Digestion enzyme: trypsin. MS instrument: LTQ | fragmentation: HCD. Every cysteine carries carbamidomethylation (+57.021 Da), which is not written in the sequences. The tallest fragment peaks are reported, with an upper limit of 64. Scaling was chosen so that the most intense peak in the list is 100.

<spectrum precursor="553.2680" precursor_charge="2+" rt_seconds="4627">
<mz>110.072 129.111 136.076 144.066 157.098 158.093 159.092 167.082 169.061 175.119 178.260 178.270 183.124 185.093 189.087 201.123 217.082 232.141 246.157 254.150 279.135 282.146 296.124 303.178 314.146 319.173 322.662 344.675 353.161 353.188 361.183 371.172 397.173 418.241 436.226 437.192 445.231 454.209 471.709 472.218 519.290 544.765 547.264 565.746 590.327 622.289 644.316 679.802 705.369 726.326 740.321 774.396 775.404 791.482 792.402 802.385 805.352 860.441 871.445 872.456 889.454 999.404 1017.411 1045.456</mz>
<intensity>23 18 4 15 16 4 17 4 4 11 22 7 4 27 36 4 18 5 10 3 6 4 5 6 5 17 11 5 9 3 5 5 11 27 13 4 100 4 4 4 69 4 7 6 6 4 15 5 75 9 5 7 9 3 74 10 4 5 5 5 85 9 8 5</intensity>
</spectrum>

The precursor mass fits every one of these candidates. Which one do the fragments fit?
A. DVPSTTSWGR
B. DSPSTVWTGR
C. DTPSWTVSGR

C: DTPSWTVSGR.

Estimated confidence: 99%
Identified fragments: 157.098 int. PS-CO; 158.093 y1-NH3; 159.092 immonium W; 167.082 int. PS-H2O; 175.119 y1; 185.093 int. PS; 189.087 a2; 201.123 int. TV; 217.082 b2; 232.141 y2; 296.124 b3-H2O; 319.173 y3; 344.675 y6-NH3²⁺; 353.161 int. PSW-H2O; 353.188 y6²⁺; 371.172 int. PSW; 418.241 y4; 436.226 y8-H2O²⁺; 445.231 y8²⁺; 472.218 int. TPSW; 519.290 y5; 705.369 y6; 774.396 y7-H2O; 792.402 y7; 871.445 y8-H2O; 872.456 y8-H2O iso1; 889.454 y8